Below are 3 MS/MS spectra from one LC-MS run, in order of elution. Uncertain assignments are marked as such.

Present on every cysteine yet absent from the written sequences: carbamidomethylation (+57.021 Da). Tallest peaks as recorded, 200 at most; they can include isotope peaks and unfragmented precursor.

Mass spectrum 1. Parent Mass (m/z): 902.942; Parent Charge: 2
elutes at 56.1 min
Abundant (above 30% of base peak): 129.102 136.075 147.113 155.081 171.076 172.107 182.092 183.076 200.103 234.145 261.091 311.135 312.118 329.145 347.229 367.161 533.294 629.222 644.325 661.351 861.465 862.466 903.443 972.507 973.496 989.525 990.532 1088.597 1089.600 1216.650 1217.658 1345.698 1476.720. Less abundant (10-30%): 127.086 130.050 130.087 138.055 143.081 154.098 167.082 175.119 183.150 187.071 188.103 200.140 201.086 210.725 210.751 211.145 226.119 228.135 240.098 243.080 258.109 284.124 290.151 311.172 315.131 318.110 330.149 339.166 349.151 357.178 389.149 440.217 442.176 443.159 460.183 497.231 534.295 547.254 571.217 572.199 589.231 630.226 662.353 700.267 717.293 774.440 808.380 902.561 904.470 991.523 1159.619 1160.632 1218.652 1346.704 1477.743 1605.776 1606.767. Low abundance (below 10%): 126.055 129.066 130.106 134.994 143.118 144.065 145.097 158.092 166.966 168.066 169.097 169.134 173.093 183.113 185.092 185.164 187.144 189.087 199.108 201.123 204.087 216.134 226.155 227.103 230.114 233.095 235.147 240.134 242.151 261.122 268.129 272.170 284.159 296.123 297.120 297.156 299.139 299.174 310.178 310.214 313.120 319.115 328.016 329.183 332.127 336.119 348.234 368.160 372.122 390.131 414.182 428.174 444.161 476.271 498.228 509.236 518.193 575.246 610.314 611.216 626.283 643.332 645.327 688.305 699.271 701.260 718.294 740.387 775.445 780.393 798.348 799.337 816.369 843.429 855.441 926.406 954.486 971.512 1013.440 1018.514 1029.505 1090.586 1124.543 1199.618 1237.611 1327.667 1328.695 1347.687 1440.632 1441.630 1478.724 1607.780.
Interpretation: QAEMEGAVQSIQGELSK (high)
Share of listed intensity explained: 69% | Protein: Caveolae-associated protein 1 (CAVIN1, Q6NZI2) | Residues the ladder does not order: Q1-A2
Peak labels: 129.066 is int(GA), 129.102 is y(1)-H2O, 130.087 is y(1)-NH3, 130.106 is y(1)-H2O M+1, 147.113 is y(1), 172.107 is a(2), 173.093 is int(AE-CO), 182.092 is b(2)-H2O, 183.076 is b(2)-NH3, 183.113 is int(SI-H2O), 187.071 is int(EG), 200.103 is b(2), 200.140 is int(VQ-CO), 201.086 is int(AE), 201.123 is int(SI), 216.134 is y(2)-H2O, 228.135 is int(VQ), 233.095 is int(EM-CO), 234.145 is y(2), 235.147 is y(2) M+1, 240.098 is int(EGA-H2O), 242.151 is int(IQ), 243.080 is int(EM-H2O), 258.109 is int(EGA), 261.091 is int(EM), 297.120 is int(QGE-H2O), 311.135 is b(3)-H2O, 311.172 is int(QSI-H2O), 312.118 is b(3)-NH3, 313.120 is b(3)-NH3 M+1, 315.131 is int(QGE), 318.110 is int(MEG), 319.115 is int(MEG) M+1, 329.145 is b(3), 329.183 is int(QSI), 330.149 is b(3) M+1, 332.127 is int(AEM), 347.229 is y(3), 348.234 is y(3) M+1, 357.178 is int(EGAV), 372.122 is int(EME-H2O), 389.149 is int(MEGA), 390.131 is int(EME), 442.176 is b(4)-H2O, 443.159 is b(4)-NH3, 444.161 is b(4)-NH3 M+1, 460.183 is b(4), 476.271 is y(4), 533.294 is y(5), 534.295 is y(5) M+1, 571.217 is b(5)-H2O, 572.199 is b(5)-NH3, 589.231 is b(5), 629.222 is b(6)-NH3, 630.226 is b(6)-NH3 M+1, 643.332 is y(6)-H2O, 644.325 is y(6)-NH3, 645.327 is y(6)-NH3 M+1, 661.351 is y(6), 662.353 is y(6) M+1, 699.271 is b(7)-H2O, 700.267 is b(7)-NH3, 717.293 is b(7), 718.294 is b(7) M+1, 774.440 is y(7), 775.445 is y(7) M+1, 798.348 is b(8)-H2O, 799.337 is b(8)-NH3, 861.465 is y(8), 862.466 is y(8) M+1, 926.406 is b(9)-H2O, 971.512 is y(9)-H2O, 972.507 is y(9)-NH3, 989.525 is y(9), 990.532 is y(9) M+1, 1013.440 is b(10)-H2O, 1088.597 is y(10), 1089.600 is y(10) M+1, 1159.619 is y(11), 1160.632 is y(11) M+1, 1199.618 is y(12)-NH3, 1216.650 is y(12), 1217.658 is y(12) M+1, 1218.652 is y(12) M+2, 1345.698 is y(13), 1346.704 is y(13) M+1, 1440.632 is b(14)-H2O, 1441.630 is b(14)-H2O M+1, 1476.720 is y(14), 1605.776 is y(15), 1606.767 is y(15) M+1, 1607.780 is y(15) M+2

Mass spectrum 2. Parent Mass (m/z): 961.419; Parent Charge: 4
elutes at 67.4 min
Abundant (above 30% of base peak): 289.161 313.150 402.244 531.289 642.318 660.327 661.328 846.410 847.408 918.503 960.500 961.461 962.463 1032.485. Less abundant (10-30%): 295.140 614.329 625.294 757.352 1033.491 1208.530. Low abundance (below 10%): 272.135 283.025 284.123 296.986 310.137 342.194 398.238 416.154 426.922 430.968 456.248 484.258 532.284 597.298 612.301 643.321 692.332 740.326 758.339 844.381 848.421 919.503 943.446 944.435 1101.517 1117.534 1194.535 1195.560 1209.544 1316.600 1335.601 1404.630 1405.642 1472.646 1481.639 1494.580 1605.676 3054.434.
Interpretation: EGSDRQWNYACM(+15.99)PTPQSLGEPTECWWEEINR (low)
Peak labels: 272.135 is y(2)-NH3, 284.123 is int(GEP), 289.161 is y(2), 295.140 is int(PQS-H2O), 313.150 is int(PQS), 402.244 is y(3), 531.289 is y(4), 612.301 is int(PQSLGE), 642.318 is y(5)-H2O, 643.321 is y(5)-H2O M+1, 660.327 is y(5), 661.328 is y(5) M+1, 846.410 is y(6), 847.408 is y(6) M+1, 1032.485 is y(7), 1033.491 is y(7) M+1

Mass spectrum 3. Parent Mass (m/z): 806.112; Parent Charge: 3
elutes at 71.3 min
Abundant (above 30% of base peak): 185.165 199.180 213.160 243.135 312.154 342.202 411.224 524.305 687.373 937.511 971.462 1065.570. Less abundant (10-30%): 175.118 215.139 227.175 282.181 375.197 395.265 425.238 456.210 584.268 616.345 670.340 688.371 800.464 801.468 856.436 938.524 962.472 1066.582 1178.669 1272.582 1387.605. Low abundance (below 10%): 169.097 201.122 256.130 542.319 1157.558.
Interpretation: VLELSIPASAEQIQHLAGAIAER (high)
Share of listed intensity explained: 71% | Protein: Laminin subunit beta-2 (LAMB2, P55268) | Residues the ladder does not order: V1-L2, L4-S5, I6-Q12, G18-I20, A21-E22
Peak labels: 169.097 is int(PA), 175.118 is y(1), 185.165 is a(2), 201.122 is int(LS), 213.160 is b(2), 215.139 is int(LE-CO), 243.135 is int(LE), 256.130 is int(PAS), 282.181 is int(IPA), 342.202 is b(3), 375.197 is y(3), 456.210 is int(PASAE), 524.305 is b(5)-H2O, 542.319 is b(5), 584.268 is int(PASAEQ), 616.345 is y(6), 670.340 is y(7)-NH3, 687.373 is y(7), 688.371 is y(7) M+1, 800.464 is y(8), 801.468 is y(8) M+1, 937.511 is y(9), 1065.570 is y(10), 1066.582 is y(10) M+1, 1178.669 is y(11)

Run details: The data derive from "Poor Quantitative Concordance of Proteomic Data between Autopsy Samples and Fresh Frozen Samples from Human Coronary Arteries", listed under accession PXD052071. Material from Homo sapiens was analysed. Sample details: material: left anterior descending coronary artery, distal segment. The proteins had been digested by trypsin. Spectra from Q Exactive HF, fragmentation method HCD.